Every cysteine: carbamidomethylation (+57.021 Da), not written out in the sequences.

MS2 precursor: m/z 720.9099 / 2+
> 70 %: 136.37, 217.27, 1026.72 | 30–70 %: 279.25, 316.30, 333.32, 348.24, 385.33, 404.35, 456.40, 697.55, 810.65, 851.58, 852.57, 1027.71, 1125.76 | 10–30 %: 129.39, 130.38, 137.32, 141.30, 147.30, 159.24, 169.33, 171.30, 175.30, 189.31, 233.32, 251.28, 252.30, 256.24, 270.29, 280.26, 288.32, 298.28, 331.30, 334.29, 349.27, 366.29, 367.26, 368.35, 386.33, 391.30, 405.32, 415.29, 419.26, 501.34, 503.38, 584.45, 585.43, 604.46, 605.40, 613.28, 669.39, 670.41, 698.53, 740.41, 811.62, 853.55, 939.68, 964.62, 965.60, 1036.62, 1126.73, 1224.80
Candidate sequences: {"SEVVSEILQAPLR": 0.99}
Mods: none
Molecular formula: C63H109N17O21
Error: +4.8 ppm
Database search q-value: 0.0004
Taxon: Trypanosoma brucei
Observed mass: 1439.805 Da
Order taken from the database: S1-E2
Ions assigned:
y1 +R	175.30
y2 +L	288.32
y3 +P	385.33
y4 +A	456.40
y5 +Q	584.45
y6 +L	697.55
y7 +I	810.65
y8 +E	939.68
y9 +S	1026.72
y10 +V	1125.76
y11 +V	1224.80
b2 +SE	217.27
b3 +V	316.30
b4 +V	415.29
y2-H2O	270.29
y3-NH3	368.35
b3-H2O	298.28
a2	189.31
y3 isotope	386.33
y5 isotope	585.43
y6 isotope	698.53
y7 isotope	811.62
y9 isotope	1027.71
y10 isotope	1126.73

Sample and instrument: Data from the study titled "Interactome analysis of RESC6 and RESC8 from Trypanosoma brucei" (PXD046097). Species sampled: Trypanosoma brucei. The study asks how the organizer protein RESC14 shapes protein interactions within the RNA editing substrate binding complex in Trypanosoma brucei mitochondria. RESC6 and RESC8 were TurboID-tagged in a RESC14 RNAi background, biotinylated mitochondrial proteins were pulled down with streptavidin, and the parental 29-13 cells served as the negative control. Biotin labelling (100 µM, 20 min), mitochondrial isolation, streptavidin bead pulldown, SDS-aided on-bead precipitation and trypsin digestion; nano-LC on a 65 cm CSH C18 column, Orbitrap Fusion Lumos, DDA with HCD and ion trap MS2. Conditions of this sample: strain: procyclic form 29-13; material: mitochondrial extract; extract: streptavidin pulldown of biotinylated proteins; genotype: RESC8-TurboID, RESC14 RNAi. The enzyme used for digestion was trypsin. Which instrument and fragmentation? Orbitrap Fusion Lumos and HCD. Fragment m/z values are accurate only to about 0.5.